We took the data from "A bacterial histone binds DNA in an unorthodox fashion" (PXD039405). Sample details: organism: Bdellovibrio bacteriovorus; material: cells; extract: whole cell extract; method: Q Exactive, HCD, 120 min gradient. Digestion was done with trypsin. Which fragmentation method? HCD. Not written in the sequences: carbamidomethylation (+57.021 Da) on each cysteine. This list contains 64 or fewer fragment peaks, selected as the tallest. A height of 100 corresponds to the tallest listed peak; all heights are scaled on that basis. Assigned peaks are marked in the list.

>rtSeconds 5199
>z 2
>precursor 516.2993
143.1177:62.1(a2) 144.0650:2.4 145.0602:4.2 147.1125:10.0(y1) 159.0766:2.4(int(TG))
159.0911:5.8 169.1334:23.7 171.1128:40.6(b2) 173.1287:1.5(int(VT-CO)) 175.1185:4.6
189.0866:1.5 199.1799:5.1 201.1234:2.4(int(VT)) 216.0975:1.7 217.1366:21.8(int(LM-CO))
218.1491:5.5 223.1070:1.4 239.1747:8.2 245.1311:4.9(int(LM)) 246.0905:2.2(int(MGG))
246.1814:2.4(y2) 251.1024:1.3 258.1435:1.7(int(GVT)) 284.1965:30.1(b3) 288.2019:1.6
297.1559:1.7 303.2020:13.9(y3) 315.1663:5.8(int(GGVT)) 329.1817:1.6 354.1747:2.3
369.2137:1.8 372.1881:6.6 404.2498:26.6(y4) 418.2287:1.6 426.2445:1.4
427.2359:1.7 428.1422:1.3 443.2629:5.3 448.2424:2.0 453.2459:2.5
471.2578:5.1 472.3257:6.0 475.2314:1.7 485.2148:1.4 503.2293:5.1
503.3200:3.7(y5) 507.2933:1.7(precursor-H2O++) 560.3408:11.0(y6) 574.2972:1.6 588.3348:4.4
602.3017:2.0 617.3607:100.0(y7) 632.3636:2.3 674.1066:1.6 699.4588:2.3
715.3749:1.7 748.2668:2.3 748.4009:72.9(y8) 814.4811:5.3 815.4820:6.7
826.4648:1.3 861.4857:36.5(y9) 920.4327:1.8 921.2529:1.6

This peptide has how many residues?
It contains 11 residues.

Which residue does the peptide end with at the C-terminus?
Lysine (K)

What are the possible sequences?
GILMGGVTGVK
Estimated confidence: very high, 99%